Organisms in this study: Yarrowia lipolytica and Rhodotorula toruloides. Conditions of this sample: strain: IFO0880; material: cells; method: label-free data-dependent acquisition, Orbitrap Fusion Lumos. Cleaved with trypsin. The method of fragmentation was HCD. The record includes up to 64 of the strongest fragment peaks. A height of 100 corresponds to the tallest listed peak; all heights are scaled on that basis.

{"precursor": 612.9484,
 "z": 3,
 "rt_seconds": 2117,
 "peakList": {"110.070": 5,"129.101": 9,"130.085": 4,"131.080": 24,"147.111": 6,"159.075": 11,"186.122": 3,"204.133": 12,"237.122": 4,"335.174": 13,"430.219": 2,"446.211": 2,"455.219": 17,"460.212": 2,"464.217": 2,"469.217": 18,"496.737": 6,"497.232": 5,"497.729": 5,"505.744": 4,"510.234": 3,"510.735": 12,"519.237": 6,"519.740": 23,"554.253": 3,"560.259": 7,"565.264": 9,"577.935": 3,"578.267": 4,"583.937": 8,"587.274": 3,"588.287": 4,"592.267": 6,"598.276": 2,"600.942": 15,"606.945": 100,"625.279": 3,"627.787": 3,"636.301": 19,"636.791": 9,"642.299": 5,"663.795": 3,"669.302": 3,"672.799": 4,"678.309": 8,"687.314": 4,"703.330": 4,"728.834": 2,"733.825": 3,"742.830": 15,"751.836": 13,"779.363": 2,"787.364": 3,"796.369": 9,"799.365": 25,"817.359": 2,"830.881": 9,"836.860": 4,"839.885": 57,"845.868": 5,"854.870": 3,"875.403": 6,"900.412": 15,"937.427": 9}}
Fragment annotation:
imm. H	110.070
y1-H2O	129.101
y1-NH3	130.085
a2	131.080
y1	147.111
b2	159.075
y2-H2O	186.122
y2	204.133
y3	335.174
SWR internal	430.219
b8-H2O++	460.212
y4	464.217
b8++	469.217
y9-H2O++	510.234
b9-H2O++	510.735
y9++	519.237
b9++	519.740
y14+++	560.259
y5	565.264
y15+++	583.937
b5	588.287
b10-H2O++	592.267
p-H2O+++	606.945
y11++	625.279
b11-H2O++	627.787
y6	636.301
b11++	636.791
b12-H2O++	678.309
b12++	687.314
y12++	703.330
b13-H2O++	742.830
b13++	751.836
y13-H2O++	787.364
y13++	796.369
y7	799.365
b14++	817.359
y14-H2O++	830.881
b15-H2O++	836.860
y14++	839.885
b15++	845.868
y15++	875.403
y8	900.412
b8	937.427
Best candidate: SASWRPDHTYATEMGK (99%)
Mods: none; Monoisotopic mass: 1835.8261 Da; Matched intensity: 84%; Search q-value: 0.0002; Neutral mass: 1835.823 Da; Residues the ladder does not order: P6-D7